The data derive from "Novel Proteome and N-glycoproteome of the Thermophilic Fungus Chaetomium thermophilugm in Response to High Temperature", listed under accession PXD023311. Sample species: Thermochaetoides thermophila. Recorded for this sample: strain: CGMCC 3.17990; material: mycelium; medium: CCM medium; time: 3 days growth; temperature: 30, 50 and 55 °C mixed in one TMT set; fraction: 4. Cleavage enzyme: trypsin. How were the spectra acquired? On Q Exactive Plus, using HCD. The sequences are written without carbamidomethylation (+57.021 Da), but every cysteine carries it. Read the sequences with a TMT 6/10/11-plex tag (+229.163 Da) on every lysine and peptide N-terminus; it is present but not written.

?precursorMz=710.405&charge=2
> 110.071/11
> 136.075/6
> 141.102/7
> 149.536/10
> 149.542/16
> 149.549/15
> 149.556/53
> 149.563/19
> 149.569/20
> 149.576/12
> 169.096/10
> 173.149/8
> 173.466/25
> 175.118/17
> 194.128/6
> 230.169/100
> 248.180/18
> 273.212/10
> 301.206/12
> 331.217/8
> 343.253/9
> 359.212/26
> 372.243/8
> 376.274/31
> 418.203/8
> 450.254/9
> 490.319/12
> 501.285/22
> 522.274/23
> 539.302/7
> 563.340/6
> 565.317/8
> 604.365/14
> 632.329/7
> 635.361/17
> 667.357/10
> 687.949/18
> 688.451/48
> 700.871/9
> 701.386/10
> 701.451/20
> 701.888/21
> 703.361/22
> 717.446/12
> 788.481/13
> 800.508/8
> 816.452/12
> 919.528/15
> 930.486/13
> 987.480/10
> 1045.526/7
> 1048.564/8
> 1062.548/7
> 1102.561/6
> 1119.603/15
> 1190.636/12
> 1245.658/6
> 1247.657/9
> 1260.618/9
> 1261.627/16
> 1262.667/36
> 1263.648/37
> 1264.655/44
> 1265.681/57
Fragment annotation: 376.274 [y1], 490.319 [y2], 604.365 [y3], 717.446 [y4], 788.481 [y5], 919.528 [y6], 1048.564 [y7], 1119.603 [y8], 301.206 [b1], 372.243 [b2], 501.285 [b3], 632.329 [b4], 703.361 [b5], 816.452 [b6], 930.486 [b7], 1102.561 [y8-NH3], 273.212 [a1], 701.888 [prec-NH3 2+], 230.169 [intact tag]
Candidates:
1. AAEMALNNK [99%]
Mods: only the fixed ones
Molecular formula: C55[13C]8H108N14[15N]2O18S
Backbone bonds with an ion: 8 of 8
Taxon: Chaetomium thermophilum
Observed mass: 1418.795 Da
Residues whose order the peaks leave open: none